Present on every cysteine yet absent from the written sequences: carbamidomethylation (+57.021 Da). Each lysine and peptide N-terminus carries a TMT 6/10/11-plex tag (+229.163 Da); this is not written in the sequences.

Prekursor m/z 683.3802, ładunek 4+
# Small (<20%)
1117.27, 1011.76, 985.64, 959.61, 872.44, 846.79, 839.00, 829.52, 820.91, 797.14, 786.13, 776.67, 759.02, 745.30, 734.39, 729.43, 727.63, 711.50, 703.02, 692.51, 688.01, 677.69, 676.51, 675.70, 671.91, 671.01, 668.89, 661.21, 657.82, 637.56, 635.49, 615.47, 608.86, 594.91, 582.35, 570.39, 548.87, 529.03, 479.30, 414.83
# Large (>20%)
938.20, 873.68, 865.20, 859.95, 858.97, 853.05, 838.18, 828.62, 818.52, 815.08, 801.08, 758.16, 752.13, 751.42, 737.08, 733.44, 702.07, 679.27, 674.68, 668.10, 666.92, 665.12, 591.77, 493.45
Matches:
#1 LRPLFEACGEVVQIRPIFSNR (firm)
Elemental formula: C120[13C]4H201N34[15N]O32S; Mass error: -3.1 ppm; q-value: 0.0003; Protein: Spliceosome associated factor 3, U4/U6 recycling protein (SART3, Q15020); Protein positions: 722-742; Neutral mass: 2729.492 Da; Order not shown by the fragments: L1-L4, Q13-R15, P16-N20
Interpreted peaks: {"b(6)^2": 493.45, "b(7)^2": 529.03, "b(8)^2": 608.86, "y(10)^2": 615.47, "b(9)^2": 637.56, "y(11)^2": 665.12, "b(15)^3": 666.92, "precursor-H2O^4": 679.27, "b(4)-NH3": 692.51, "b(10)^2": 702.07, "y(12)^2": 729.43, "y(6)": 733.44, "y(6) M+1": 734.39, "b(11)^2": 751.42, "y(13)^2": 758.16, "b(12)^2": 801.08, "y(14)^2": 838.18, "b(20)^3": 853.05, "y(7)-NH3": 872.44, "y(15)^2": 873.68, "y(16)^2": 938.20, "b(6)": 985.64, "y(17)^2": 1011.76}

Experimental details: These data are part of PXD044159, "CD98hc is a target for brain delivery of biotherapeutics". The specimen is from Homo sapiens. Protease used: trypsin. The fragmentation method was CID, and the measurements were made on Orbitrap Fusion. Fragment masses are of low resolution, good to about 0.5 m/z.